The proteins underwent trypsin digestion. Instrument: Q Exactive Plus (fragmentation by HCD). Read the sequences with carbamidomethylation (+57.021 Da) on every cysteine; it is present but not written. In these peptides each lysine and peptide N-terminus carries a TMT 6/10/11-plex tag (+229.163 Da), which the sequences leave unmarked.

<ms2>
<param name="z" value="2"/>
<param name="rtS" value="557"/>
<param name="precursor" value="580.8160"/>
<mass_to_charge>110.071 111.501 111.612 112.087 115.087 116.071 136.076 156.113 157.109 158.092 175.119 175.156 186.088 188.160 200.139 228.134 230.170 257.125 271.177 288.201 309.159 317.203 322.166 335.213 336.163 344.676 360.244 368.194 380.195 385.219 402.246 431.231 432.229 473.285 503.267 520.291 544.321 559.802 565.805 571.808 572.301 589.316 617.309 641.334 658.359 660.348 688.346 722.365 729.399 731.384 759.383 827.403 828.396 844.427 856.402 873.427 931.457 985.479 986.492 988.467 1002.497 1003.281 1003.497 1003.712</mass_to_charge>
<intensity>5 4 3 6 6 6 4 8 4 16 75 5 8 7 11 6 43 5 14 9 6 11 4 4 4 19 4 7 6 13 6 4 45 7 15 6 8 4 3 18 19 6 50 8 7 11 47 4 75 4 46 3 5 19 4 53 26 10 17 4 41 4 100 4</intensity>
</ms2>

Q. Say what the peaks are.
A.
112.087 imm(R-NH3)
157.109 y1-H2O
158.092 y1-NH3
175.119 y1
186.088 internal-AN
200.139 internal-NI-CO
228.134 internal-NI
230.170 tag ion
257.125 internal-ANA
271.177 y2-NH3
288.201 y2
317.203 b1
385.219 y3-NH3
402.246 y3
432.229 b2
473.285 y4
503.267 b3
544.321 y5
571.808 parent-H2O^2
572.301 parent-NH3^2
589.316 a4
617.309 b4
641.334 y6-NH3
658.359 y6
660.348 a5
688.346 b5
729.399 y7
731.384 a6
759.383 b6
827.403 y8-NH3
844.427 y8
856.402 b7-NH3
873.427 b7

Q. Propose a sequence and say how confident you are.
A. {"SDANAANIR": "99%"}

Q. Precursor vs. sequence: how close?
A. m/z (calc) = 580.8147; error = +2.2 ppm.